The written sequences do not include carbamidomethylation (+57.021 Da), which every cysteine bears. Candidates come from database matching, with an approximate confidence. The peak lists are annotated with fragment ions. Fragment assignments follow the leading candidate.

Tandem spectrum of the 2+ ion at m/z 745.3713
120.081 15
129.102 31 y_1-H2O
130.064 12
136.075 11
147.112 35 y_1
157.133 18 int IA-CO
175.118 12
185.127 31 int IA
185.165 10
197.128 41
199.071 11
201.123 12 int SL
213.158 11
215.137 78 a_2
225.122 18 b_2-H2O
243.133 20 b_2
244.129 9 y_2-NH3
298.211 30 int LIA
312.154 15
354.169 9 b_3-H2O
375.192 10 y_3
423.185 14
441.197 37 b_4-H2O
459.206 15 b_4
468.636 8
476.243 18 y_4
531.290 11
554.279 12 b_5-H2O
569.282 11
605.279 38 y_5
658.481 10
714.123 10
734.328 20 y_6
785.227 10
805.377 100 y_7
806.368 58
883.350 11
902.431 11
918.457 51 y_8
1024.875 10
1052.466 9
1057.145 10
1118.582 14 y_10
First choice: EIESLIAEETNNK
Confidence: firm
Mods: none; Formula: C62H104N16O26; Precursor mass error: -1.8 ppm; Matched intensity: 65%; Cleavages seen: 10 of 12; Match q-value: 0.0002; Species: Saccharomyces cerevisiae; Neutral mass: 1488.728 Da; Order taken from the database: E1-I2

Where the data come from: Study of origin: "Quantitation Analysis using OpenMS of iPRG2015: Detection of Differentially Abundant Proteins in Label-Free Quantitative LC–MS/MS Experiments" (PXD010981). The sample under study is from Saccharomyces cerevisiae. Sample conditions: strain: S288c (ATCC 204508); material: tryptic digest of whole cells with spiked-in protein digests; spike-in mixture: sample 1. The peptides come from proteins digested with trypsin. Spectra were acquired by HCD fragmentation; the instrument was Q Exactive.